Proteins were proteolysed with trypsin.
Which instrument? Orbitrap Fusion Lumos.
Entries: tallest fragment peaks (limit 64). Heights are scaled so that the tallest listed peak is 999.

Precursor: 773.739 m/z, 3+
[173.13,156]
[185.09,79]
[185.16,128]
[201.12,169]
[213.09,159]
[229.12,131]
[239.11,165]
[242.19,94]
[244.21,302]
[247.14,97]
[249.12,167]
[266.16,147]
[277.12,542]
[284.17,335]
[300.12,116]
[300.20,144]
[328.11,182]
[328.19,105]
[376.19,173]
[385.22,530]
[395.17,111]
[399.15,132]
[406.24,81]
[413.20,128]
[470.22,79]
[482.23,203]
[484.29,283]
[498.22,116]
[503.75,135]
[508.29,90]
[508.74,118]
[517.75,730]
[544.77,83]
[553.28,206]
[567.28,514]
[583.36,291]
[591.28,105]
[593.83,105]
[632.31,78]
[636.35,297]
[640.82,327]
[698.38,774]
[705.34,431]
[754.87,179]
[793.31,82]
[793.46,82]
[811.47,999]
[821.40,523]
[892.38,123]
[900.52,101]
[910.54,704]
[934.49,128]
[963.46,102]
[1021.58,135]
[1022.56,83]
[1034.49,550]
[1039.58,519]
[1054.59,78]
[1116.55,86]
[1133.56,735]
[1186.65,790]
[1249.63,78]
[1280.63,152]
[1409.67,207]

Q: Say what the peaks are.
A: y2+ +HK (284.17) | y3+ +T (385.22) | y4+ +V (484.29) | y5+ +V (583.36) | y6+ +D (698.38) | y7+ +I (811.47) | y7++ (406.24) | y8+ +V (910.54) | y9+ +E (1039.58) | y10+ +F (1186.65) | y10++ (593.83) | b2+ +LK (242.19) | b4+ +HE (508.29) | b5+ +Q (636.35) | b8+ +PDD (963.46) | b8++ (482.23) | b9+ +A (1034.49) | b9++ (517.75) | b10+ +V (1133.56) | b10++ (567.28) | b11+ +F (1280.63) | b11++ (640.82) | b12+ +E (1409.67) | b12++ (705.34) | b13++ +V (754.87) | y2-H2O+ (266.16) | y7-H2O+ (793.46) | b9-H2O++ (508.74) | b11-NH3++ (632.31) | int VT-CO (173.13) | int PD-CO (185.09) | int VT (201.12) | int PD (213.09) | int EV (229.12) | int TH (239.11) | int VF (247.14) | int FE-CO (249.12) | int FE (277.12) | int PDD (328.11) | int VID (328.19) | int VFE (376.19) | int HEQ (395.17) | int PDDA (399.15) | int PDDAV (498.22)

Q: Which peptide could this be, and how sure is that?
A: LKHEQPDDAVFEVIDVVTHK
Match confidence: secure, 99%

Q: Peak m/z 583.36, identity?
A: The peak at m/z 583.36 is assigned to y5+, which represents the last 5 residues (VVTHK), charge 1+.